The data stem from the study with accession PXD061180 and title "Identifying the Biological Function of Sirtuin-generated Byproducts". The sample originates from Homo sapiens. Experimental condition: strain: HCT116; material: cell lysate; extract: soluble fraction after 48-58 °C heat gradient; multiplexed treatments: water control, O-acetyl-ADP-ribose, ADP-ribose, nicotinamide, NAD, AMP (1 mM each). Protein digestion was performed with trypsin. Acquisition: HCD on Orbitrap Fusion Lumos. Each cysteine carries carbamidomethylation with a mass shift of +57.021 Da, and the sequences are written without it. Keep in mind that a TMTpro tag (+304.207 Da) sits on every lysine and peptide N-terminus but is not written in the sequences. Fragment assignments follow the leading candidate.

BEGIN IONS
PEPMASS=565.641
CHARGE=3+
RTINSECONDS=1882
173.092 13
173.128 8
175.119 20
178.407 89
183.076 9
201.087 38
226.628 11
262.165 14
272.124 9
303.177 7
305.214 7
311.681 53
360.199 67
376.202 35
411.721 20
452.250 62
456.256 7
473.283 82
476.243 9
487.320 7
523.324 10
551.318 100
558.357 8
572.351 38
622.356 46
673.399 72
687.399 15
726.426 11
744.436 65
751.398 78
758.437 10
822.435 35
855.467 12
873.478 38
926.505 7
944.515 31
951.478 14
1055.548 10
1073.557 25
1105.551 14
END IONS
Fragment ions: b2+ 551.318; y4+ 473.283; b4+ 751.398; y6+ 673.399; y3+ 360.199; y7+ 744.436; b1+ 452.250; b3+ 622.356; y5+ 572.351; y8+ 873.478; int AE 201.087; b5+ 822.435; y9+ 944.515; y10+ 1073.557; y1+ 175.119; b4-CH4SO+ 687.399; b6+ 951.478; b8-H2O+ 1105.551; int AT 173.092; y8-H2O+ 855.467; y7-H2O+ 726.426; a2+ 523.324; y10-H2O+ 1055.548; b5-CH4SO+ 758.437; int AE-H2O 183.076; int AEA 272.124; b3-CH4SO+ 558.357; whole tag 305.214; y9-H2O+ 926.505; y4-NH3+ 456.256; b2-CH4SO+ 487.320; y2+ 303.177
Suggested sequence: M[Oxidation]VAEAEATVLGQR
Certainty: 0.99
Mods: oxidation on M1; Theoretical neutral mass: 1693.8994 Da; Explained intensity: 80%; Bonds covered: 12 of 12; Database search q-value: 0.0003; From protein: Cingulin (CGN, Q9P2M7); Organism: Homo sapiens; Measured neutral mass: 1693.901 Da; Residues the ladder does not order: none